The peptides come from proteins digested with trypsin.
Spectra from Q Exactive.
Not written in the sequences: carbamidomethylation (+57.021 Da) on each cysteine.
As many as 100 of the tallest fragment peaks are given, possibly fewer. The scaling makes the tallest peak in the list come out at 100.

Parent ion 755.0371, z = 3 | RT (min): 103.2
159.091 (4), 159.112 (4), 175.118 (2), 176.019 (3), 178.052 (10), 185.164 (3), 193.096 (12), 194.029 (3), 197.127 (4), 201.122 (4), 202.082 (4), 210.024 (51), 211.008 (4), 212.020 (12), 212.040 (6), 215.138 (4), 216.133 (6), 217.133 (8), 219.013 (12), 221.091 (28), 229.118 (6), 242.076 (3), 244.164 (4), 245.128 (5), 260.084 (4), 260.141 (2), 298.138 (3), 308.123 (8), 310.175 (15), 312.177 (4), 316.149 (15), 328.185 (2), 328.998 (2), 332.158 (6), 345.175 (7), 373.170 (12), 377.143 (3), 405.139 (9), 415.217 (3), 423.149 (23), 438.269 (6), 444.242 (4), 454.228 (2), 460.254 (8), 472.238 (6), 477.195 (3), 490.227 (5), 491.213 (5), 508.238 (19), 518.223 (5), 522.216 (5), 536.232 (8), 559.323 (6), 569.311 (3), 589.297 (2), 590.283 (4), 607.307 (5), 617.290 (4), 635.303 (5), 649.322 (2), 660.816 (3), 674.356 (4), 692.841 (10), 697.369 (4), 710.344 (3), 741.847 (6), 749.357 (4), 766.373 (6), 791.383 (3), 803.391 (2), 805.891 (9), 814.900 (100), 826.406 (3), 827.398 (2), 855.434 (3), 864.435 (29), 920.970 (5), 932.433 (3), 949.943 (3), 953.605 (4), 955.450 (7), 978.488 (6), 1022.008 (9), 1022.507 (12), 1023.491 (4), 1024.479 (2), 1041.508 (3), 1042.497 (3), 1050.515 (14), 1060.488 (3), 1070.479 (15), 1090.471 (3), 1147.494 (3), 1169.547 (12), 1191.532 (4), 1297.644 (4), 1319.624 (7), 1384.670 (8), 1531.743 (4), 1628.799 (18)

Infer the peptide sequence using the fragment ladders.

Since the precursor at m/z 755.0371 has charge 3+, its neutral mass is 2262.089 Da.

y series, reading in from the C-terminus, initial value water plus a proton (19.018):
y2 310.175: +291.157 = maybe K + Y; order not shown
y3 438.269: +128.094 = K
y4 569.311: +131.042 = M
y5 697.369: +128.058 = Q
y6 826.406: +129.037 = E
y7 955.450: +129.044 = E
y8 1070.479: +115.029 = D
y9 1169.547: +99.068 = V
y10 1297.644: +128.097 = K
y11 1384.670: +87.026 = S
y12 1531.743: +147.073 = F
y13 1628.799: +97.056 = P
From the last y ion to the intact peptide (MH+): 634.30 = an unread stretch

b series, read from the N-terminus, starting from a proton (1.007):
b2 221.091: +220.084 = maybe G + Y; order not shown
b3 308.123: +87.032 = S
b4 423.149: +115.026 = D
b5 536.232: +113.083 = L/I
b6 635.303: +99.071 = V

Together the steps give (220.084 Da)SDLVPFSKVDEEQMK(291.157 Da), with each open stretch written as its mass. Each L may be isoleucine.

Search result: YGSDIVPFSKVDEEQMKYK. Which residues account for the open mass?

The gap of 220.084 is YG, calculated 220.085.
The gap of 291.157 is YK, calculated 291.158.
Its calculated mass is 2262.088 Da, and the precursor gives 2262.089.

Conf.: 99%
Matched peaks: 310.175 y2, 438.269 y3, 569.311 y4, 697.369 y5, 826.406 y6, 955.450 y7, 1070.479 y8, 1169.547 y9, 1297.644 y10, 649.322 y10++, 1384.670 y11, 692.841 y11++, 1531.743 y12, 766.373 y12++, 1628.799 y13, 814.900 y13++, 864.435 y14++, 920.970 y15++, 978.488 y16++, 1022.008 y17++, 1050.515 y18++, 221.091 b2, 308.123 b3, 423.149 b4, 536.232 b5, 635.303 b6, 805.891 y13-H2O++, 855.434 y14-H2O++, 1041.508 y18-H2O++, 405.139 b4-H2O, 518.223 b5-H2O, 617.290 b6-H2O, 710.344 b13-H2O++, 193.096 a2, 508.238 a5, 607.307 a6, 749.357 p-NH3+++, 197.127 int(VP), 201.122 int(DI-CO), 216.133 int(SK), 217.133 int(PF-CO), 229.118 int(DI), 245.128 int(PF), 260.141 int(MK), 298.138 int(SDI-H2O), 316.149 int(SDI), 328.185 int(DIV), 332.158 int(PFS), 373.170 int(GSDI), 415.217 int(SDIV), 460.254 int(PFSK), 472.238 int(KVDE), 559.323 int(PFSKV), 1022.507 y17++ M+1